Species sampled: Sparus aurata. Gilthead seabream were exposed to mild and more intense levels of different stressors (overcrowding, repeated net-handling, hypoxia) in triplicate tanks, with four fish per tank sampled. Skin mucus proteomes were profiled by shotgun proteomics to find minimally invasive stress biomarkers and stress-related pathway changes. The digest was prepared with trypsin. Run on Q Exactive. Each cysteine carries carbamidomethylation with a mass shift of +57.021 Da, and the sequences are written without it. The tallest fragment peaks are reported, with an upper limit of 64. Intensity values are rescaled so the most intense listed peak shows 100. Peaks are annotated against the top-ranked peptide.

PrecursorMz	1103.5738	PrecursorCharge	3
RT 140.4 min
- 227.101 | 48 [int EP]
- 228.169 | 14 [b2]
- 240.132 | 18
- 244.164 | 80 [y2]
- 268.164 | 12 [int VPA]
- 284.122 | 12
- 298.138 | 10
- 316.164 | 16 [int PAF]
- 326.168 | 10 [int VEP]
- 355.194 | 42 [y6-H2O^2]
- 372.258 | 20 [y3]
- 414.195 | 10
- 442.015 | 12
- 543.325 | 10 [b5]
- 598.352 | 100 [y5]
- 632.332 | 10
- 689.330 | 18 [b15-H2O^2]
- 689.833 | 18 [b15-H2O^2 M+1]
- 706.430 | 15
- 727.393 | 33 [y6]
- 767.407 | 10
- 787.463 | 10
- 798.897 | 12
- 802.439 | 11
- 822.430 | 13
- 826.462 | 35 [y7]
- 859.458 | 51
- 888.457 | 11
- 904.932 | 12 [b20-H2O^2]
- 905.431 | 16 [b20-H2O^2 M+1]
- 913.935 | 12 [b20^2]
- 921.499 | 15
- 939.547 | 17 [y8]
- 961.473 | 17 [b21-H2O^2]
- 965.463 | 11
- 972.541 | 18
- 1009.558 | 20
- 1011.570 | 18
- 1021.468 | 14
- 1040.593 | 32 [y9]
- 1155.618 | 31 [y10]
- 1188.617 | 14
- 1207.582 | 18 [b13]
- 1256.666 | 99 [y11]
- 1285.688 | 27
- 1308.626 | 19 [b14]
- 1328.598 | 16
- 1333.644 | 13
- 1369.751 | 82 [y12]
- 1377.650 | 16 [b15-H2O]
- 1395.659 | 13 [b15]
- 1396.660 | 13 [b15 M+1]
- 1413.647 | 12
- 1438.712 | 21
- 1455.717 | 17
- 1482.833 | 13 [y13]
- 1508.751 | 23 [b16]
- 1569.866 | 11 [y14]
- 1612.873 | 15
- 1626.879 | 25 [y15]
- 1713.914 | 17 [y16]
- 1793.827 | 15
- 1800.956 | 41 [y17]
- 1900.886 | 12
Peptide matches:
1. KVPAFGGFGSAGMTSISSGSIITDTIVEPEKPK (99%)
PTMs: none
Chemical formula: C147H238N36O48S
Precursor error: -0.4 ppm
Intensity explained: 68%
Protein: Coatomer subunit delta (ARCN1, A0A671UKN7)
Residues: 191-223
Taxon: Sparus aurata
Precursor neutral mass: 3307.700 Da